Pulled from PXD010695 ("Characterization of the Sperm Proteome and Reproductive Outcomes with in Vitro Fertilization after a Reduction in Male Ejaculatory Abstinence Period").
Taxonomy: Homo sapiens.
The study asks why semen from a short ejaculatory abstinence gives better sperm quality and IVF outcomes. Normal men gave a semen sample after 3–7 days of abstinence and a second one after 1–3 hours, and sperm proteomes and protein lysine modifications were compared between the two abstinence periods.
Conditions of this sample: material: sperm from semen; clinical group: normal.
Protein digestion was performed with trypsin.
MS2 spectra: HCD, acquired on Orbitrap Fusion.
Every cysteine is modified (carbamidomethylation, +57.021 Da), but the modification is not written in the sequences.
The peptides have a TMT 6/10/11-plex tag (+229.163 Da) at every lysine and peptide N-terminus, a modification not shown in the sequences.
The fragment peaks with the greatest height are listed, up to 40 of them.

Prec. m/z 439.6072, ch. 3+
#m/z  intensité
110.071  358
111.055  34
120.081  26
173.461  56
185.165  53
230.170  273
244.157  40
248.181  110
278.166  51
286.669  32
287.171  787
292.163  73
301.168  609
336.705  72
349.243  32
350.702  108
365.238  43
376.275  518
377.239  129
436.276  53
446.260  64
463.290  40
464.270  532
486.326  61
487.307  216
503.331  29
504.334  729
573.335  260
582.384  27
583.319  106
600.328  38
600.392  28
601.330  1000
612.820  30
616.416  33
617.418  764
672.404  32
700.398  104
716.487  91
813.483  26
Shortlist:
- FSHVLQK [0.99]
Calculated monoisotopic mass: 1315.8018 Da | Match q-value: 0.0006 | Protein: Brefeldin A-inhibited guanine nucleotide-exchange protein 2 (ARFGEF2, Q9Y6D5) | Position in protein: 366-372 | Organism: Homo sapiens | Order not fixed by the main ion series: none
Labelled peaks: imm H 110.071, imm F 120.081, intact tag 230.170, y2-NH3++ 244.157, b3-H2O++ 292.163, b3++ 301.168, a1 349.243, b4++ 350.702, y1 376.275, b1 377.239, a2 436.276, b2-H2O 446.260, b2 464.270, y2-H2O 486.326, y2-NH3 487.307, y2 504.334, a3 573.335, b3-H2O 583.319, y3-NH3 600.392, b3 601.330, y3 617.418, a4 672.404, b4 700.398, y4 716.487, b5 813.483